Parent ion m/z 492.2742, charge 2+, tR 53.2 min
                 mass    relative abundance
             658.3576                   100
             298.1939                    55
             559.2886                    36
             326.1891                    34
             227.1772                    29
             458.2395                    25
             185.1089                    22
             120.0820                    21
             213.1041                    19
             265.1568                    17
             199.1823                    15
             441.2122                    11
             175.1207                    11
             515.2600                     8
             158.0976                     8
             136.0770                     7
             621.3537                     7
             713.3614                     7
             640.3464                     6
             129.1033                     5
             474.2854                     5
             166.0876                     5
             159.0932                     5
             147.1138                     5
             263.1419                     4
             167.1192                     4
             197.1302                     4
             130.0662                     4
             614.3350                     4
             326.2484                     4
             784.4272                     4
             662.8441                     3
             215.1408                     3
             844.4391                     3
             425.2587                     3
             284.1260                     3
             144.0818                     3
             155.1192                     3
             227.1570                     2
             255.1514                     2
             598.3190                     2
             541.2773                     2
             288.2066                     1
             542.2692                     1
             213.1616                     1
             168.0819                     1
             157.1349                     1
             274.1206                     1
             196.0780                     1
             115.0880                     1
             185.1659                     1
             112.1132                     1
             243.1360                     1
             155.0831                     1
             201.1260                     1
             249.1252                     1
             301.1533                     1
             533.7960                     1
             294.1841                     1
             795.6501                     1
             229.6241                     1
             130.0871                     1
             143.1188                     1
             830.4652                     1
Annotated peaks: y1 175.12 | imm(W) 159.09
What it could be:
1. (+42.01)-PWVERVR (35%)

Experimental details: The biological source of the sample is Homo sapiens. Fragmentation | HCD.